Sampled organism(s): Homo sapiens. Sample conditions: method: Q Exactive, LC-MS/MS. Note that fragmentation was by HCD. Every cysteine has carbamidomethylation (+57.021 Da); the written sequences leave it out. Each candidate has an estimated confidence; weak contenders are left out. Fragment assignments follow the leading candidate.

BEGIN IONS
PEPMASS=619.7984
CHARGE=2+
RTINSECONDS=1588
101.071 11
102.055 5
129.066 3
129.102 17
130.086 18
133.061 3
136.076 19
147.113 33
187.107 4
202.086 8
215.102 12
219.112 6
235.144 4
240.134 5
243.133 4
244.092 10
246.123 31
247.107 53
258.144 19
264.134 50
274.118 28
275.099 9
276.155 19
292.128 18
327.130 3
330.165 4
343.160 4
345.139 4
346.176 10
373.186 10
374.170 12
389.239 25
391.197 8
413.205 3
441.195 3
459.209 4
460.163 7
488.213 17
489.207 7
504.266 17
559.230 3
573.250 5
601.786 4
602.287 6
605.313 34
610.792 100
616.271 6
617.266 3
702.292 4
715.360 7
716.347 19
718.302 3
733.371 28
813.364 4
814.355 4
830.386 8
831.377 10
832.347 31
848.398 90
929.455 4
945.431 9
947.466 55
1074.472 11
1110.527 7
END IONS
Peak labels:
147.113	y1+
276.155	y2+
389.239	y3+
504.266	y4+
605.313	y5+
733.371	y6+
848.398	y7+
947.466	y8+
1110.527	y9+
292.128	b2+
391.197	b3+
129.102	y1-H2O+
130.086	y1-NH3+
258.144	y2-H2O+
715.360	y6-H2O+
716.347	y6-NH3+
830.386	y7-H2O+
831.377	y7-NH3+
929.455	y8-H2O+
274.118	b2-H2O+
275.099	b2-NH3+
373.186	b3-H2O+
374.170	b3-NH3+
488.213	b4-H2O+
616.271	b5-H2O+
718.302	b6-NH3+
832.347	b7-H2O+
945.431	b8-H2O+
1074.472	b9-H2O+
101.071	a1+
264.134	a2+
610.792	parent-H2O++
187.107	VD-CO internal
215.102	VD internal
243.133	LE internal
244.092	DQ internal
327.130	DQT-H2O internal
330.165	TDL internal
343.160	VDQ internal
345.139	DQT internal
459.209	TDLE internal
460.163	DQTD internal
102.055	imm. E
136.076	imm. Y
Interpretation: QYVDQTDLEK, probability 99%
Chemical formula: C53H83N13O21
Error: -0.3 ppm
Explained intensity: 83%
Cleavages seen: 9 of 9
Organism: Homo sapiens
Order not shown by the fragments: none